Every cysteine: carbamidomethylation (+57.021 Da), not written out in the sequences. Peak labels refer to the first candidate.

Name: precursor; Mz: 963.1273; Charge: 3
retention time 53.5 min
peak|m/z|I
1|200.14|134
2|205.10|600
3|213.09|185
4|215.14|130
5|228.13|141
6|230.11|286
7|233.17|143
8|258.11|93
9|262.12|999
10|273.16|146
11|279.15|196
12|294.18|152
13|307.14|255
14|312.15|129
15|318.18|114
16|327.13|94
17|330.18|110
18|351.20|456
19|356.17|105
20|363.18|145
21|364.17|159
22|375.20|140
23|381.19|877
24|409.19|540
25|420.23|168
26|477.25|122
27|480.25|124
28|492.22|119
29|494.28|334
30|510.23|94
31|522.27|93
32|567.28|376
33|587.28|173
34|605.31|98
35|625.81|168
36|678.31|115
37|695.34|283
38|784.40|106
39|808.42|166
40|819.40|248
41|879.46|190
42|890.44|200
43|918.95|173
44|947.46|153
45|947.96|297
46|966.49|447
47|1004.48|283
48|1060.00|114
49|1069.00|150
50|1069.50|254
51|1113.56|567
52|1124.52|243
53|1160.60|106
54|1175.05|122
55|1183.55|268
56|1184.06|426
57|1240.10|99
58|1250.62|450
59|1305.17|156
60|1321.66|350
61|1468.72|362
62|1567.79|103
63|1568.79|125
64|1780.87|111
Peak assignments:
294.18 → y2
351.20 → y3
480.25 → y4
567.28 → y5
695.34 → y6
808.42 → y7
879.46 → y8
966.49 → y9
1113.56 → y10
1250.62 → y11
625.81 → y11^2+
1321.66 → y12
1468.72 → y13
1567.79 → y14
784.40 → y14^2+
890.44 → y16^2+
918.95 → y17^2+
947.46 → y18^2+
1004.48 → y19^2+
1069.00 → y20^2+
1183.55 → y22^2+
1240.10 → y23^2+
205.10 → b2
262.12 → b3
409.19 → b4
522.27 → b5
678.31 → y6-17
1060.00 → y20-18^2+
1124.52 → y21-17^2+
1175.05 → y22-17^2+
605.31 → b6-18
381.19 → a4
494.28 → a5
213.09 → int PD
215.14 → int IT
230.11 → int TQ
258.11 → int QE
312.15 → int PDV
318.18 → int GFI
327.13 → int GGPD
356.17 → int FAH
947.96 → y18^2+ M+1
1069.50 → y20^2+ M+1
1184.06 → y22^2+ M+1
1568.79 → y14 M+1
Candidate: GFGFITQENGGPDVFAHFSAIQSEGFK [99%]
Modifications: none; Formula: C133H187N33O40; Theoretical neutral mass: 2886.3613 Da; Share of listed intensity explained: 81%; Cleavages seen: 22 of 26; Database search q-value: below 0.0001; From protein: Cold shock-like protein (VSAL_II0614, B6ERN5); Position in protein: 16-42; Precursor neutral mass: 2886.360 Da; Residues the ladder does not order: G1-F2, T6-Q7, P12-D13, F26-K27

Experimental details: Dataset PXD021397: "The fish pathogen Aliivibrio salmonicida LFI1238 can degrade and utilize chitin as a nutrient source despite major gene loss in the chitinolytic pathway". Sample source (organism): Aliivibrio salmonicida LFI1238. Conditions of this sample: strain: LFI1238; medium: minimal medium with 1% beta-chitin as sole carbon source; time: mid-exponential phase. The protein sample was treated with trypsin for digestion. Instrument: Q Exactive, HCD.